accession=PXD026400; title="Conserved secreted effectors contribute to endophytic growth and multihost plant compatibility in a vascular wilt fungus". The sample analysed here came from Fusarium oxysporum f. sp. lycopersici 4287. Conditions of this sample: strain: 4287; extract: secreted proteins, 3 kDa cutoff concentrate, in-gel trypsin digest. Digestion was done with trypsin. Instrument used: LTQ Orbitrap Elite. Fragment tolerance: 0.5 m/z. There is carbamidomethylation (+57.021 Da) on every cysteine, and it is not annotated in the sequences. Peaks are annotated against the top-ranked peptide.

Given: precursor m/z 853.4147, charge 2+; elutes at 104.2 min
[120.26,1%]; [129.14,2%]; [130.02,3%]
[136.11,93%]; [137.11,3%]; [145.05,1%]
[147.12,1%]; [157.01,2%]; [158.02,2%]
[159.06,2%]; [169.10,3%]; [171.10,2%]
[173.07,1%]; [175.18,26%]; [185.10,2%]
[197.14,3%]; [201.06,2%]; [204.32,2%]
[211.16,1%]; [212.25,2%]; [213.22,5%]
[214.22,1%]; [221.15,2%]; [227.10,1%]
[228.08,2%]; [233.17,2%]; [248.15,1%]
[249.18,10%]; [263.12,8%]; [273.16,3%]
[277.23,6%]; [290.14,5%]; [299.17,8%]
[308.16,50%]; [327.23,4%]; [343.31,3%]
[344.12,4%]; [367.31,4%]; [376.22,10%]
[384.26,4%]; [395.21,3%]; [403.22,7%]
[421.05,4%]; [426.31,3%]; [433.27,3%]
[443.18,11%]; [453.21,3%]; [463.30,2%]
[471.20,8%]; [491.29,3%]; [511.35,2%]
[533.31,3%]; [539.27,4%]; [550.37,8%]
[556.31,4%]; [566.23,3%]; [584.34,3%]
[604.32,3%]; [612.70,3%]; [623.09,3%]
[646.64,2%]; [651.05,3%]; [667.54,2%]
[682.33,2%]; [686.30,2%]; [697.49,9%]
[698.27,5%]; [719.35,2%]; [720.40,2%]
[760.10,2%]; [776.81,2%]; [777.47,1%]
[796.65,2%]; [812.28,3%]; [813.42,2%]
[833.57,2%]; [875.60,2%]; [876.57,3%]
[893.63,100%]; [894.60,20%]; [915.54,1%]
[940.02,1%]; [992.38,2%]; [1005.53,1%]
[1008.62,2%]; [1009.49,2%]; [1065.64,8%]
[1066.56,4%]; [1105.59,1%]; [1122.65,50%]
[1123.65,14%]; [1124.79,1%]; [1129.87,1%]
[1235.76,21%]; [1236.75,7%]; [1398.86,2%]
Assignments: 136.11 immonium Y | 175.18 y1 | 273.16 y2-NH3 | 308.16 b3 | 403.22 y3 | 443.18 a4 | 453.21 b4-H2O | 471.20 b4 | 550.37 y4 | 556.31 a5 | 566.23 b5-H2O | 584.34 b5 | 697.49 y5 | 876.57 y7-NH3 | 893.63 y7 | 894.60 y7 13C | 1008.62 y8 | 1009.49 b10 | 1065.64 y9 | 1066.56 y9 13C | 1122.65 y10 | 1123.65 y10 13C | 1235.76 y11 | 1236.75 y11 13C
Hits:
- SGYYLGGDPVFFLDR (confidence 0.99)
Modifications: none | Molecular formula: C81H112N18O23 | Theoretical neutral mass: 1704.8148 Da | Mass error: +0.0 ppm | Share of listed intensity explained: 70% | Bond coverage: 10 of 14 | Protein match: Beta-fructofuranosidase (FOXG_03944, A0A0J9UN64) | Residues: 427-441 | Taxon: Fusarium oxysporum | Neutral mass: 1704.815 Da